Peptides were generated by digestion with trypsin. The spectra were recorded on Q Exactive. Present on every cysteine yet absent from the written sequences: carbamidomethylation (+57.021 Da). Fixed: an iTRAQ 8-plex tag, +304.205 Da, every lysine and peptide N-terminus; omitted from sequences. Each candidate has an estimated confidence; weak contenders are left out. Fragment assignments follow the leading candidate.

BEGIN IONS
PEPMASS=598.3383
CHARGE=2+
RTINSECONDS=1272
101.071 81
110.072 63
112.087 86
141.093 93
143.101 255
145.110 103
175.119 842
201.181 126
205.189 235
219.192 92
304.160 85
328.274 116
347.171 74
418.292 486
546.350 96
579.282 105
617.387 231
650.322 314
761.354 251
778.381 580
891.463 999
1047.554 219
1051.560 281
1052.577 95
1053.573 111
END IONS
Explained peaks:
mz,ion
101.071,imm(Q)
112.087,imm(R-NH3)
175.119,y1
304.160,y2
347.171,int. QAF
418.292,b1
546.350,b2
579.282,y4
617.387,b3
650.322,y5
761.354,y6-NH3
778.381,y6
Top hit: IQAFQER
Confidence: 90%
Molecular formula: C46[13C]7H86N15[15N]O15
Calculated mass: 1194.6664 Da
Precursor error: -3.6 ppm
Explained intensity: 54%
Backbone bonds with an ion: 5 of 6
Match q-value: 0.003
Neutral mass: 1194.662 Da
Order not fixed by the main ion series: F4-Q5